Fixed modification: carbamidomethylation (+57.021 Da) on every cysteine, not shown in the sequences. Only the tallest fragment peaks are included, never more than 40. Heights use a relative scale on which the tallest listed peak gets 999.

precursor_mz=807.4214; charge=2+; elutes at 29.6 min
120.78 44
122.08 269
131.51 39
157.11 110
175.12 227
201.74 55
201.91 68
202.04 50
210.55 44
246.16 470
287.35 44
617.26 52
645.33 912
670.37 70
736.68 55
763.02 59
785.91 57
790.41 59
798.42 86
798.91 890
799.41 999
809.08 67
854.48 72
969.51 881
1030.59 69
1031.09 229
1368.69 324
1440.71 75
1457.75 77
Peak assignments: 175.12 y1 +R; 246.16 y2 +A; 645.33 y6; 1457.75 y14; 670.37 b6; 854.48 b8 +IA; 969.51 b9 +D; 1368.69 b13; 157.11 y1-H2O; 1440.71 y14-NH3; 798.42 prec-H2O^2; 798.91 prec-NH3^2; 799.41 prec-NH3^2 iso1
Likeliest peptide: RQSQAVIADAQAEAR [good, 90%]
Theoretical neutral mass: 1612.8281 Da
Explained intensity: 80%
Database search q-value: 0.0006
Protein: ATP synthase subunit b' (atpF2, P27183)
Residues: 71-85
Organism: Synechocystis sp.
Neutral mass: 1612.828 Da
Residues the ladder does not order: Q2-V6, I7-A8, A10-E13

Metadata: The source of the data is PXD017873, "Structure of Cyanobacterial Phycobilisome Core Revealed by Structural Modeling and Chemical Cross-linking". Sample from Synechocystis sp. PCC 6803 substr. GT-S. The protein sample was treated with trypsin for digestion. MS used: Q Exactive HF.